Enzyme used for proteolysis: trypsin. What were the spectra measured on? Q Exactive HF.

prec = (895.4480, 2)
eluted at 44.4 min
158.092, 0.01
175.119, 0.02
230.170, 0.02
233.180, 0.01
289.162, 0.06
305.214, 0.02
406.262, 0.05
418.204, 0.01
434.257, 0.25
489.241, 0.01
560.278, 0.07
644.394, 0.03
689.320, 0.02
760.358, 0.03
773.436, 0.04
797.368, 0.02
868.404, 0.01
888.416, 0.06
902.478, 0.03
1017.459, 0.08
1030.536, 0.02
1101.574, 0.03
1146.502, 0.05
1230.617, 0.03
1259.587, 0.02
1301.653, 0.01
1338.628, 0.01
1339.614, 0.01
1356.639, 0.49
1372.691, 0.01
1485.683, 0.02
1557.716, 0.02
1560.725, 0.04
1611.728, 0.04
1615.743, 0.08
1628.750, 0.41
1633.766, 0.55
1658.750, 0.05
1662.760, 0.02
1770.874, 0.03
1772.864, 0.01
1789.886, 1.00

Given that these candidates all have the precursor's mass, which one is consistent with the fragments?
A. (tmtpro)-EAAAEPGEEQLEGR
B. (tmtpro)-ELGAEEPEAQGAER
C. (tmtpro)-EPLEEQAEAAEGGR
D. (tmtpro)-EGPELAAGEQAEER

Option C: (tmtpro)-EPLEEQAEAAEGGR.

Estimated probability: 99%
Labelled peaks: 175.119 y1, 289.162 y3, 418.204 y4, 489.241 y5, 560.278 y6, 689.320 y7, 760.358 y8, 888.416 y9, 1017.459 y10, 1146.502 y11, 1259.587 y12, 1356.639 y13, 434.257 b1, 644.394 b3, 773.436 b4, 902.478 b5, 1030.536 b6, 1101.574 b7, 1230.617 b8, 1301.653 b9, 1372.691 b10, 158.092 y1-17, 1338.628 y13-18, 1339.614 y13-17, 406.262 a1, 1789.886 prec, 305.214 cleaved tag